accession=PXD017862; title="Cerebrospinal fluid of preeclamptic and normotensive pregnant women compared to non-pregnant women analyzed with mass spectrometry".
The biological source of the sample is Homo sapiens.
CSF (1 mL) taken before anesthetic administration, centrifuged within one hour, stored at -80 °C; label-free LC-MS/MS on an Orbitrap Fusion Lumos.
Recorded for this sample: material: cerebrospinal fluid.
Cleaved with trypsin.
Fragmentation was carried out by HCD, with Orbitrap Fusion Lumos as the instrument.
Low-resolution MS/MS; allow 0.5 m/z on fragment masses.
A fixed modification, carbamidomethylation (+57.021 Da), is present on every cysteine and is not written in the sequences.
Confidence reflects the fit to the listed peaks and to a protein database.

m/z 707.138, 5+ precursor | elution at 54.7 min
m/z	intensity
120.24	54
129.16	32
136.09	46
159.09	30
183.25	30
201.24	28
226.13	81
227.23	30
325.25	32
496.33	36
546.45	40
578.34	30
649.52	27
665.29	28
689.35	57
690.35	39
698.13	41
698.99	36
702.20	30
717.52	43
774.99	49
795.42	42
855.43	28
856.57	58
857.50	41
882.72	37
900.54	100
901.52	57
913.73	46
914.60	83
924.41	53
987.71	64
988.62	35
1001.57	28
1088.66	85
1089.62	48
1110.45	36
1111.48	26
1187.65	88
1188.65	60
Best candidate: YASERN[Deamidated]GVNVISGPIFDYDYDGLHDTEDKIK (0.60); or YASER[Deamidated]NGVNVISGPIFDYDYDGLHDTEDKIK (0.10); or YASERNGVN[Deamidated]VISGPIFDYDYDGLHDTEDKIK (0.10); or YASERNGVNVISGPIFDYDYDGLHDTEDKIK at M+1 (0.05)
Observed mass: 3530.654 Da
What each peak is, taking the likeliest candidate:
  578.34 y10^2
  717.52 y12^2
  774.99 y13^2
  856.57 y14^2
  913.73 y15^2
  987.71 y16^2
  546.45 b10^2
  129.16 y1-18
  120.24 immonium F
  136.09 immonium Y